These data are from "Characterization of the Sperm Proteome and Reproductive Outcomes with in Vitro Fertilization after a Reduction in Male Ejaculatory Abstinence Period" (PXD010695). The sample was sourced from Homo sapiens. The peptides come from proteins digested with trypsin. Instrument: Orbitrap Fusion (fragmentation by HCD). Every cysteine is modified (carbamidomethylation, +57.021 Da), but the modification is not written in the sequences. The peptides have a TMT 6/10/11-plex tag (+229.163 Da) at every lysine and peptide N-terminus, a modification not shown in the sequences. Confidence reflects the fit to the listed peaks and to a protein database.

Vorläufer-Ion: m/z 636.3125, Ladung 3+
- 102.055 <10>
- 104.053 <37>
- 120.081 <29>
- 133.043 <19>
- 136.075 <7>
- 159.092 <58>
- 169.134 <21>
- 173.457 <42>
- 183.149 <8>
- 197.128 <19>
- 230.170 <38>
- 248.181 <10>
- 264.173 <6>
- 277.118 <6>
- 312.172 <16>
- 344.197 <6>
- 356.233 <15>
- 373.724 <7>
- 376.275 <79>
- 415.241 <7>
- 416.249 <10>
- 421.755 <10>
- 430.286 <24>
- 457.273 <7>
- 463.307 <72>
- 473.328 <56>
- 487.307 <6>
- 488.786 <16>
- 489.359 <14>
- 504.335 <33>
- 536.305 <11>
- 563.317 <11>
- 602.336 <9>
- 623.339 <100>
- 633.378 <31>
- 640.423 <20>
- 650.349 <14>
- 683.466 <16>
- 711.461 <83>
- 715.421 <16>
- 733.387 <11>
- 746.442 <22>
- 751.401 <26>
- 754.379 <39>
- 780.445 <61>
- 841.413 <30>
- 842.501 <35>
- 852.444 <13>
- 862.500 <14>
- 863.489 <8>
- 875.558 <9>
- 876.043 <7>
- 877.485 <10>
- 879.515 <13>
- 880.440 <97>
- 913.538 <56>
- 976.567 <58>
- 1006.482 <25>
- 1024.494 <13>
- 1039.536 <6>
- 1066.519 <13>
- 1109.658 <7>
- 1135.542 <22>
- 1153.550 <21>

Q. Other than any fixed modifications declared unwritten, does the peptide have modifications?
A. No, nothing to report.

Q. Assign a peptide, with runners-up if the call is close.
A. WFSTEWSMCSK
Estimated confidence: 0.99

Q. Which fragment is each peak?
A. 623.339: y3, 880.440: b5, 376.275: y1, 463.307: y2, 159.092: Imm-W, 754.379: y4, 230.170: tag ion, 104.053: Imm-M, 841.413: y5, 120.081: Imm-F, 751.401: b4, 1135.542: b7-H2O, 1153.550: b7, 133.043: Imm-C(cam), 312.172: y3++, 650.349: b3, 852.444: a5, 1066.519: b6, 563.317: b2, 733.387: b4-H2O, 416.249: b1, 102.055: Imm-E